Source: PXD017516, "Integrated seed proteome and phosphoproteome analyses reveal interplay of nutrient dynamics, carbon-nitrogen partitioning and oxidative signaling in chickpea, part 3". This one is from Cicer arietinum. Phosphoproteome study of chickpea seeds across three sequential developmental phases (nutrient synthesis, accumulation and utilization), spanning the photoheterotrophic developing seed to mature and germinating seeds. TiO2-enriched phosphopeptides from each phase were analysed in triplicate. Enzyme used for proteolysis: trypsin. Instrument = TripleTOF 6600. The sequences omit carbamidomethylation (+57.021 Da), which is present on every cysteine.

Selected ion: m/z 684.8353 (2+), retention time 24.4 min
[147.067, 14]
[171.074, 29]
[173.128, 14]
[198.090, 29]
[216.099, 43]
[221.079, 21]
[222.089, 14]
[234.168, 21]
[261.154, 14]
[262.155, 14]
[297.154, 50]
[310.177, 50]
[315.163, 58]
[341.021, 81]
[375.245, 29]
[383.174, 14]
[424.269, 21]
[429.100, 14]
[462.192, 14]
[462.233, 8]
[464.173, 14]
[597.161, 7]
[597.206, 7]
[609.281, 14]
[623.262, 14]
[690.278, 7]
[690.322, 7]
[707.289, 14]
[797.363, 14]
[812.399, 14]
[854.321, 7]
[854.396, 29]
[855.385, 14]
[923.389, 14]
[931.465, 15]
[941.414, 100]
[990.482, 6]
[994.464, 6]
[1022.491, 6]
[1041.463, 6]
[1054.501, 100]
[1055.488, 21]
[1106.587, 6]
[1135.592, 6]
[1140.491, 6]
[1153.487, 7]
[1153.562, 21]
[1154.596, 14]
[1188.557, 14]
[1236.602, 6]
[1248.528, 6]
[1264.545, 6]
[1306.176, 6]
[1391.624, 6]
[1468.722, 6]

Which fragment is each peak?
198.090: b2-18
216.099: b2
297.154: b3-18
315.163: b3
609.281: y5
797.363: y7
854.396: y8
923.389: y9-18
941.414: y9
1022.491: b10
1054.501: y10
1153.562: y11
1236.602: y12-18

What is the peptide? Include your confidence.
NTVLSGSTFDEAK - 99%